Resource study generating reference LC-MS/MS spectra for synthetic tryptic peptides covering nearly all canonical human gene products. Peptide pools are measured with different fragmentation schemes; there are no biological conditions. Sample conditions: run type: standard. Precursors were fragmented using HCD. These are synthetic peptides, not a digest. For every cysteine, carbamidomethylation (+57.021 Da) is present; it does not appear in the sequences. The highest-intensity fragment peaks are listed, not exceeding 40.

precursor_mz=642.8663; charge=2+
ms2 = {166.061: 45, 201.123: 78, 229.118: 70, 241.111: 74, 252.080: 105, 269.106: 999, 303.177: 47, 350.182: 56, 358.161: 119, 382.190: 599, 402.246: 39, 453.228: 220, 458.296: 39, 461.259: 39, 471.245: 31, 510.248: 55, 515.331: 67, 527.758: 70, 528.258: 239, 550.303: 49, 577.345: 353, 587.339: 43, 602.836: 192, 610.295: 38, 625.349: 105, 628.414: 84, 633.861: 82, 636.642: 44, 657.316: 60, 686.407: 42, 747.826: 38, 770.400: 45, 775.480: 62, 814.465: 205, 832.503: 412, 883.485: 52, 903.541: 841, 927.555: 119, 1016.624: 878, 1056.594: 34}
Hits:
  MHIAGFILVQR, 99%
Chemical formula: C59H97N17O13S | Precursor error: +0.6 ppm | Matched intensity: 73% | Backbone bonds with an ion: 9 of 10 | Observed mass: 1283.718 Da
Fragment ions: a2 241.111 | b2 269.106 | y2 303.177 | b3 382.190 | y3 402.246 | b4 453.228 | b5 510.248 | y4 515.331 | y10++ 577.345 | y5 628.414 | precursor-H2O++ 633.861 | b6 657.316 | b7 770.400 | y6 775.480 | y7 832.503 | b8 883.485 | y8 903.541 | y9 1016.624